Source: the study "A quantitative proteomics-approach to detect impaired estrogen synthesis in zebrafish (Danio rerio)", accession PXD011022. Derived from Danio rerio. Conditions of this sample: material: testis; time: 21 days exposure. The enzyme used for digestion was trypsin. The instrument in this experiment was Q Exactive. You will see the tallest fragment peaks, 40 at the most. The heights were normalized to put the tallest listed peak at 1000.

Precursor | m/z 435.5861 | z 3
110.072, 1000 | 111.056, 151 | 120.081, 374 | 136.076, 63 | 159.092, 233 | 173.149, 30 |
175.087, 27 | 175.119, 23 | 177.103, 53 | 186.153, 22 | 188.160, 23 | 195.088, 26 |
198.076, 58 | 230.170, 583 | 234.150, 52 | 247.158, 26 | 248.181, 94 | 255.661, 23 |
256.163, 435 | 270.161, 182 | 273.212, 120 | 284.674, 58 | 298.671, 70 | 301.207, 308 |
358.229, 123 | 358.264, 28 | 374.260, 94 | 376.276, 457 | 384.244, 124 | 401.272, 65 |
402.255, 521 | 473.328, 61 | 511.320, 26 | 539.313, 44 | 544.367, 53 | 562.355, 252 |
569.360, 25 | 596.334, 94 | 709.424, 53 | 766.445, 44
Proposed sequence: [+229.1629]-ATHGFWK[+229.1629] - confident, 99%
Mods: a TMT 6/10/11-plex tag on the N-terminus and a TMT 6/10/11-plex tag on K7; Molecular formula: C57[13C]8H95N13[15N]2O13; Calculated monoisotopic mass: 1303.7443 Da; Explained intensity: 76%; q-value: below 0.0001; Source protein: inorganic diphosphatase (ppa1b, Q568N9); Residues: 223-229
Ions assigned:
110.072,immonium H
120.081,immonium F
159.092,immonium W
195.088,internal-HG
230.170,intact tag
270.161,b3^2
273.212,a1
298.671,b4^2
301.207,b1
358.264,y1-18
374.260,a2
376.276,y1
384.244,b2-18
402.255,b2
511.320,a3
539.313,b3
562.355,y2
596.334,b4
709.424,y3
766.445,y4